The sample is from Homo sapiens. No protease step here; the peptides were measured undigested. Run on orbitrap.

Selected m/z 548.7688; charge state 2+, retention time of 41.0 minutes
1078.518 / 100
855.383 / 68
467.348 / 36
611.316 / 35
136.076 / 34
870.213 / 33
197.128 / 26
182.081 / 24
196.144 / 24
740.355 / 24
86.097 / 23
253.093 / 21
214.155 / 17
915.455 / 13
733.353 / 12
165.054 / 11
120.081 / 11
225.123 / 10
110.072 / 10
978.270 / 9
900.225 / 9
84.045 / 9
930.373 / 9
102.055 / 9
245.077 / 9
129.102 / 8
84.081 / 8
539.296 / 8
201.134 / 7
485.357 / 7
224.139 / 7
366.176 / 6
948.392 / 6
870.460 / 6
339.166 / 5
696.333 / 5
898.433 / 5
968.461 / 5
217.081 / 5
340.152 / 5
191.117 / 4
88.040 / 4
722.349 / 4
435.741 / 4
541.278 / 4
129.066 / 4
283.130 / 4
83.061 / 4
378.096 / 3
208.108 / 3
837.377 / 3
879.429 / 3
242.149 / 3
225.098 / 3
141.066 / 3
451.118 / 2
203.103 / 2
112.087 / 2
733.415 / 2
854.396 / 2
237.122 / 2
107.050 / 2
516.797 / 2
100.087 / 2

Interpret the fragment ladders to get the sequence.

Precursor (2+) at m/z 548.7688: neutral mass 1095.523 Da.

y-ion ladder, read starting at the C-terminus, from H2O plus a proton (19.018):
y1 182.081: +163.063 = Y
y2 283.130: +101.049 = T
y ion 611.316: +328.186 = an open gap
y ion 740.355: +129.039 = E
y ion 855.383: +115.028 = D
y ion 968.461: +113.078 = L/I
How far from the last y ion to MH+? 128.07 = Q

b series, read from the N-terminus, starting from a proton (1.007):
b2 242.149: +241.142 = tentatively L/I + Q, order unknown
b ion 915.455: +673.306 = an open gap
Mass difference, last b ion to MH+ minus H2O: 163.06 = Y

The steps fix QLDE{328.186}TY, where a mass stands for residues that they leave open. L is written for L/I.

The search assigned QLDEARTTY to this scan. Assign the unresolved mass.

ART weighs 328.186, for the gap of 328.186.
Whole peptide: calculated 1095.520 Da, measured 1095.523.

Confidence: 99%
Peak assignments:
84.045  immonium E-H2O
86.097  immonium L/I
88.040  immonium D
102.055  immonium E
112.087  immonium R-NH3
136.076  immonium Y
182.081  y(1)
214.155  a(2)
224.139  b(2)-H2O
225.123  b(2)-NH3
242.149  b(2)
283.130  y(2)
339.166  b(3)-H2O
340.152  b(3)-NH3
611.316  y(5)
696.333  b(6)-NH3
722.349  y(6)-H2O
740.355  y(6)
837.377  y(7)-H2O
855.383  y(7)
898.433  b(8)-NH3
915.455  b(8)
968.461  y(8)